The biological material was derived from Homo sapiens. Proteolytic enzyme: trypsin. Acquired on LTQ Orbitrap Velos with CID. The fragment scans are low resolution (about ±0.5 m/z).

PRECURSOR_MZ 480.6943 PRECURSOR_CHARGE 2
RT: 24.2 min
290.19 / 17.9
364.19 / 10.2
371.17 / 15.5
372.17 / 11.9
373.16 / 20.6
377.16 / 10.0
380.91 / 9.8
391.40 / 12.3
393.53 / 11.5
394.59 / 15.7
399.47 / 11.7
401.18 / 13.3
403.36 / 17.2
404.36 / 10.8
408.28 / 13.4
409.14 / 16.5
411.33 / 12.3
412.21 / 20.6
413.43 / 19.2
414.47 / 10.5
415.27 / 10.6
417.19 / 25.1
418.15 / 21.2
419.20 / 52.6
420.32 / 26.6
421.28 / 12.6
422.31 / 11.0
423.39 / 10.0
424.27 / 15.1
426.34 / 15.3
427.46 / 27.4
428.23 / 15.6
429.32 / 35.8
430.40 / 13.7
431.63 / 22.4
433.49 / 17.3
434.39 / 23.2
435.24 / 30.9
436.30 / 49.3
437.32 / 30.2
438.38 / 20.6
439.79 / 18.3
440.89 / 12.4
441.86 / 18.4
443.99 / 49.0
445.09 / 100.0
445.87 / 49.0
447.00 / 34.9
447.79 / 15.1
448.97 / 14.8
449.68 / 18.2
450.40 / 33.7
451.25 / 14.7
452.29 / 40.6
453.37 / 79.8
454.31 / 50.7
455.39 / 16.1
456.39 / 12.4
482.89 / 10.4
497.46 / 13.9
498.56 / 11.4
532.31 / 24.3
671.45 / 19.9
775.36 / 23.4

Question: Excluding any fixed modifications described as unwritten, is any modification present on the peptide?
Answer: Yes, report phosphorylation on Y3.

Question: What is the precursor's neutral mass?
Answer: In daltons, 959.374, from (m/z − 1.00728) × 2.

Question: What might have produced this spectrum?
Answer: ANY[+79.9663]LEDR
How sure: 98%

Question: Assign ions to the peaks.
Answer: 290.19: y2+, 401.18: a3+ or y3-H2O+, 412.21: b3-NH3+, 419.20: y3+, 532.31: y4+, 775.36: y5+

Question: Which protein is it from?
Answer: Syntaxin-binding protein 3 (STXBP3, O00186), residues 519 to 525.

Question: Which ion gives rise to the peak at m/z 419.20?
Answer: m/z 419.20 is due to y3+, that is, the last 3 residues (EDR), charge 1+.

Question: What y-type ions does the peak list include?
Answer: y2, y3, y4 and y5.